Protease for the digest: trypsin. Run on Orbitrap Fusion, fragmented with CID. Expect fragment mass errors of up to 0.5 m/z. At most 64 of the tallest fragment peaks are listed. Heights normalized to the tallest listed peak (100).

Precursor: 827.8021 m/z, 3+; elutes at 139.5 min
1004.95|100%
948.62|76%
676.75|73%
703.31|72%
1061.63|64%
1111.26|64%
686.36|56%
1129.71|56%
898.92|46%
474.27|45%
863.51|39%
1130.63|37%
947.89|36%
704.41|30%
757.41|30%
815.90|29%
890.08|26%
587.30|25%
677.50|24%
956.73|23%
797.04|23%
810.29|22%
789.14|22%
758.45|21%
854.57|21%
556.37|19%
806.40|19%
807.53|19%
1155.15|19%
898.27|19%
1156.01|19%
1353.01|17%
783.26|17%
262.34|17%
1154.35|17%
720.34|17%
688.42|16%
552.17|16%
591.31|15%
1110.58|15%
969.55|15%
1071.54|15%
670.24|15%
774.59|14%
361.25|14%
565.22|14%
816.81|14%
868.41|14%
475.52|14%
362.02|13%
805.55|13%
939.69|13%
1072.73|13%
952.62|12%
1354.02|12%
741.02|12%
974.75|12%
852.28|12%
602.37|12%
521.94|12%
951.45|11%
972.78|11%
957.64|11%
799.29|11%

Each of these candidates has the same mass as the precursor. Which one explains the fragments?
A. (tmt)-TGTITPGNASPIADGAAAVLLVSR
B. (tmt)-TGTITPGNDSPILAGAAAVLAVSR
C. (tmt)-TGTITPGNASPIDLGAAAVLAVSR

A ((tmt)-TGTITPGNASPIADGAAAVLLVSR). Series b and y, matched ions: 15 for A, 5 for B and 9 for C.

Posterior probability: 99%
Peak assignments: 1004.95 b20^2, 676.75 y14^2, 703.31 b5, 686.36 y6, 898.92 b18^2, 474.27 y4, 947.89 b19^2, 704.41 b5 iso1, 757.41 y7, 890.08 y19^2, 587.30 y5, 1154.35 b23^2, 720.34 y15^2, 1110.58 b22^2, 1071.54 y11, 670.24 b12^2, 361.25 y3, 1072.73 y11 iso1, 602.37 b4